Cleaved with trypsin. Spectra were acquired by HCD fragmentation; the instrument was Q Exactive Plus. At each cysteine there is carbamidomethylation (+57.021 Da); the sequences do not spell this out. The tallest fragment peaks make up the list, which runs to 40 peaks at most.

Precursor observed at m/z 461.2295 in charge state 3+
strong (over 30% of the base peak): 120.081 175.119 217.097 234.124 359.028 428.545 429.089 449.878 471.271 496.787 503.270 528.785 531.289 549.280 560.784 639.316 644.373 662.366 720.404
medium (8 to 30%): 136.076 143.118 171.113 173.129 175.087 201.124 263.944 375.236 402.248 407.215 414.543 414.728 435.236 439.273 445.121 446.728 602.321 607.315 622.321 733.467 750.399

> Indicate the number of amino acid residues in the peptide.
11 residues in total.

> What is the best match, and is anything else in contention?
{"NFDLRPGM[Oxidation]IM[Oxidation]R": "near certain, 98%"}

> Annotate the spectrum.
| m/z | ion |
|---|---|
| 120.081 | imm F |
| 175.119 | y1 |
| 234.124 | a2 |
| 414.728 | y7-CH4SO^2 |
| 435.236 | y3 |
| 446.728 | y7^2 |
| 471.271 | y8-CH4SO^2 |
| 503.270 | y8^2 |
| 528.785 | y9-CH4SO^2 |
| 560.784 | y9^2 |

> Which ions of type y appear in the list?
y1, y3, y7, y8 and y9.

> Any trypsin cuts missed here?
No missed sites.